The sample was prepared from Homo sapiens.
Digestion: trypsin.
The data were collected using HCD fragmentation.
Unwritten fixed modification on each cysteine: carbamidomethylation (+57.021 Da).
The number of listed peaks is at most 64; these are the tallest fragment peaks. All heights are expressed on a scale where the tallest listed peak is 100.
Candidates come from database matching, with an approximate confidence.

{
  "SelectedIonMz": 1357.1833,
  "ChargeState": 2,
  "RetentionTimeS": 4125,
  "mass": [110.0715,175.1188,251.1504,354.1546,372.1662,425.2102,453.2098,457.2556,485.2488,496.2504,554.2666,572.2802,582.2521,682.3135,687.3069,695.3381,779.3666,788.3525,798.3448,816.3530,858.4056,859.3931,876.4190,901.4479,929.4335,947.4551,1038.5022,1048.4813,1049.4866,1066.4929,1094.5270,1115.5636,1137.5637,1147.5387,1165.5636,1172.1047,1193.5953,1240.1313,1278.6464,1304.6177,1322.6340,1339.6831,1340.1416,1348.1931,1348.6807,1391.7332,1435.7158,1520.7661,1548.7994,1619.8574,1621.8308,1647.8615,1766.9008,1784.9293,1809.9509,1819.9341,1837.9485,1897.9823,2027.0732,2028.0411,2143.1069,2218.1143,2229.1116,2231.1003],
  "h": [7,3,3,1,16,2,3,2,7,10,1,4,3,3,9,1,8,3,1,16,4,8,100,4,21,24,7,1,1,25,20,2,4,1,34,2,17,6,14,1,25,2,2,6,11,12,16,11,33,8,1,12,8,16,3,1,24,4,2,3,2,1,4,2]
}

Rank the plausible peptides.
- YAHLSDELHVLIEVFAPPGEAYSR, probability 99%

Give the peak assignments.
175.1188 [y1 +R]; 425.2102 [y3 +YS]; 496.2504 [y4 +A]; 682.3135 [y6 +GE]; 779.3666 [y7 +P]; 876.4190 [y8 +P]; 947.4551 [y9 +A]; 1094.5270 [y10 +F]; 1193.5953 [y11 +V]; 1322.6340 [y12 +E]; 1435.7158 [y13 +I]; 1548.7994 [y14 +L]; 1647.8615 [y15 +V]; 1784.9293 [y16 +H]; 2027.0732 [y18 +EL]; 2229.1116 [y20 +SD]; 1240.1313 [y22^2 +HL]; 372.1662 [b3 +YAH]; 485.2488 [b4 +L]; 572.2802 [b5 +S]; 687.3069 [b6 +D]; 816.3530 [b7 +E]; 929.4335 [b8 +L]; 1066.4929 [b9 +H]; 1165.5636 [b10 +V]; 1278.6464 [b11 +L]; 1391.7332 [b12 +I]; 1520.7661 [b13 +E]; 1619.8574 [b14 +V]; 1766.9008 [b15 +F]; 1837.9485 [b16 +A]; 2218.1143 [b20]; 858.4056 [y8-H2O]; 859.3931 [y8-NH3]; 1304.6177 [y12-H2O]; 354.1546 [b3-H2O]; 554.2666 [b5-H2O]; 798.3448 [b7-H2O]; 1048.4813 [b9-H2O]; 1147.5387 [b10-H2O]; 1819.9341 [b16-H2O]; 457.2556 [a4]; 788.3525 [a7]; 1038.5022 [a9]; 1137.5637 [a10]; 1809.9509 [a16]; 1348.6807 [parent-NH3^2]; 251.1504 [int. HL]; 453.2098 [int. HLSD]; 110.0715 [immonium H]; 1049.4866 [b9-H2O M+1]

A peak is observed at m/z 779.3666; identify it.
It is y7 at m/z 779.3666: the last 7 residues (PGEAYSR), charge 1+.

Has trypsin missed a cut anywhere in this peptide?
The peptide contains none.

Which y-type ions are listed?
y1, y3, y4, y6, y7, y8, y9, y10, y11, y12, y13, y14, y15, y16, y18, y20 and y22.

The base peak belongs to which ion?
The ion at m/z 876.4190 is y8, corresponding to the last 8 residues (PPGEAYSR), charge 1+.